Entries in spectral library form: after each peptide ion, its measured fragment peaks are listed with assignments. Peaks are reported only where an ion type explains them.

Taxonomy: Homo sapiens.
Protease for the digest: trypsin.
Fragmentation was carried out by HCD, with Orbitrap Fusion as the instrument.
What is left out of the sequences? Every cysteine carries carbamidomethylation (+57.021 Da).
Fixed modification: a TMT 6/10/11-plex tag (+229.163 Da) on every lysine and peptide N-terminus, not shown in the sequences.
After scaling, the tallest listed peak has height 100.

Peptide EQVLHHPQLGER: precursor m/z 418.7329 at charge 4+
158.092	12	y1-NH3
175.118	50	y1
226.118	20	int(PQ)
230.169	92	whole tag
247.128	12	int(HH-CO)
251.149	19	int(LH)
275.125	28	int(HH)
331.218	17	a1
341.678	12	y6-NH3²⁺
350.187	13	y6²⁺
359.212	46	b1
361.178	26	y3
388.206	10	int(LHH)
459.274	18	a2
474.260	40	y4
487.268	82	b2
558.348	25	a3
585.300	24	y5-NH3
586.338	40	b3
602.323	23	y5
699.382	100	y6
836.460	30	prec²⁺
P(correct): 99%